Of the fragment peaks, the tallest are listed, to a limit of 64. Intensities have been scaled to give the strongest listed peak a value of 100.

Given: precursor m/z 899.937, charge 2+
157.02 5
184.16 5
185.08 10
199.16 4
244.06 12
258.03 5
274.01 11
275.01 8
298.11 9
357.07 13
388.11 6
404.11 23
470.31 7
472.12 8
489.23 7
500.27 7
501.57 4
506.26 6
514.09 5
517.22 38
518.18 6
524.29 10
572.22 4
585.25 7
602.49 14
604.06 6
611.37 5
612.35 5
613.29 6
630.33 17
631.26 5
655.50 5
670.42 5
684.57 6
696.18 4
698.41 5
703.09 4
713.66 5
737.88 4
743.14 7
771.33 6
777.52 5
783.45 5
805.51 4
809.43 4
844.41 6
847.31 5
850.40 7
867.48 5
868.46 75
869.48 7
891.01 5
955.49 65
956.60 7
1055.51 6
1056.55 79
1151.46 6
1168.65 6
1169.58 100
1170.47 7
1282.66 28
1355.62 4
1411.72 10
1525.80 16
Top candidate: IC(cam)NEILTSPC(cam)SPEIR(+10)
Match confidence: almost certain
Formula: C68[13C]6H125N17[15N]4O26S2
Theoretical neutral mass: 1797.8629 Da
Bonds covered: 12 of 14
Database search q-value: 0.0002
Source protein: Condensin complex subunit 3 (NCAPG, Q9BPX3)
Taxon: Homo sapiens
Measured neutral mass: 1797.859 Da
Fragment matches: {"y1": 185.08, "b2": 274.01, "y2": 298.11, "b3": 388.11, "a4": 489.23, "b4-NH3": 500.27, "y4-H2O": 506.26, "b4": 517.22, "b4 M+1": 518.18, "y4": 524.29, "y10++": 585.25, "y5": 611.37, "b5-H2O": 612.35, "b5-NH3": 613.29, "b5": 630.33, "b5 M+1": 631.26, "y6": 771.33, "b7": 844.41, "y7-H2O": 850.40, "y7": 868.46, "y7 M+1": 869.48, "prec-H2O++": 891.01, "y8": 955.49, "y8 M+1": 956.60, "y9": 1056.55, "y10": 1169.58, "y11": 1282.66, "b12-NH3": 1355.62, "y12": 1411.72, "y13": 1525.80}

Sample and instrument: Material from Homo sapiens was analysed. Conditions of this sample: strain: HEK293 Flp-In T-REx; material: whole cell lysate; medium: SILAC DMEM high glucose with 10% dialyzed FBS; time: 72 h after siRNA transfection; silac mix: TRABD siRNA versus non-targeting siRNA. The protease here was trypsin. Instrument: Orbitrap Ascend, HCD. Expect fragment mass errors of up to 0.5 m/z.